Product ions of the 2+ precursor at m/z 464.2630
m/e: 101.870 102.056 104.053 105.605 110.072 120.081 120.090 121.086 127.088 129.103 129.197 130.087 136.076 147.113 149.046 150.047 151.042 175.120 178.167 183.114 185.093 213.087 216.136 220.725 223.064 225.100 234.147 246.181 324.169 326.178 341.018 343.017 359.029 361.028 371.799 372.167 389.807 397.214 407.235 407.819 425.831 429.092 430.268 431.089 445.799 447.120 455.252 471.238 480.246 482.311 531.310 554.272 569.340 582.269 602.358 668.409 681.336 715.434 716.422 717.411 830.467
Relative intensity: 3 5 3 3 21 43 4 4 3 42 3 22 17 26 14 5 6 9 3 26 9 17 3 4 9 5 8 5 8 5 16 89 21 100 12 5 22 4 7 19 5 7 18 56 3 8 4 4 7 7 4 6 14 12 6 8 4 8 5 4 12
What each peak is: {"y1-H2O": 129.10, "y1-NH3": 130.09, "y1": 147.11, "a2": 185.09, "b2": 213.09, "y2-H2O": 216.14, "y2": 234.15, "b3": 326.18, "b4": 397.21, "y4": 430.27, "parent-H2O(2+)": 455.25, "b5-H2O": 480.25, "y5": 531.31, "y6": 602.36, "y7": 715.43, "y8": 830.47}
Proposed sequence: PDLATPVSK (confident, 99%)
Modified residues: none; Explained intensity: 23%; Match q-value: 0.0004; Source protein: Aconitate hydratase, mitochondrial (ACO1, P19414); Taxon: Saccharomyces cerevisiae; Measured neutral mass: 926.511 Da; Termini: one end was not made by the enzyme; Order not fixed by the main ion series: P6-V7

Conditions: Sample from Saccharomyces cerevisiae. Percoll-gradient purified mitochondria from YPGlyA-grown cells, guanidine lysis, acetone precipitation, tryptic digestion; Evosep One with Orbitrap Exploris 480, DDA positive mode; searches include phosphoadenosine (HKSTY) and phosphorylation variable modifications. Sample conditions: material: mitochondria; genotype: wild type; method: Orbitrap Exploris 480, DDA positive mode. The sample was digested using trypsin. Fragmentation technique: HCD.